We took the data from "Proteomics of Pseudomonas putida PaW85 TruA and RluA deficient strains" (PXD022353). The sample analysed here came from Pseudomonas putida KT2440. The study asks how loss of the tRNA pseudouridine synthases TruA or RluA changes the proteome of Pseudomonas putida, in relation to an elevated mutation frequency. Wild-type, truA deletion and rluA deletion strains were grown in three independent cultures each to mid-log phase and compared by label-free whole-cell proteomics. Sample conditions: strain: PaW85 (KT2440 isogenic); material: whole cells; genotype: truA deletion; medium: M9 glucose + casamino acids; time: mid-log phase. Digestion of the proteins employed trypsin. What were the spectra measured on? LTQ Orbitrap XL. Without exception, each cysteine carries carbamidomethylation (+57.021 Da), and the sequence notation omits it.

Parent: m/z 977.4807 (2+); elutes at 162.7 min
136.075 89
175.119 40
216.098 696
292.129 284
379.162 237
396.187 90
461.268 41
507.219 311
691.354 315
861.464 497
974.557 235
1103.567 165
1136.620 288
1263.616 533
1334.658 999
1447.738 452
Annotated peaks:
- y4, 461.268
- y8, 861.464
- y9, 974.557
- y12, 1334.658
- y13, 1447.738
- b2, 216.098
- b3, 379.162
- b4, 507.219
- b6, 691.354
- b11, 1263.616
- int YQ, 292.129
- Imm-Y, 136.075
Best match: TNYQIACELGITENTVK, probability 99%
Molecular formula: C83H136N22O30S
Mass error: -2.3 ppm
Matched intensity: 89%
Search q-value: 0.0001
From protein: DNA-binding response regulator, LuxR family (PP_0574, Q88QC0)
Residues: 206-222
Measured neutral mass: 1952.947 Da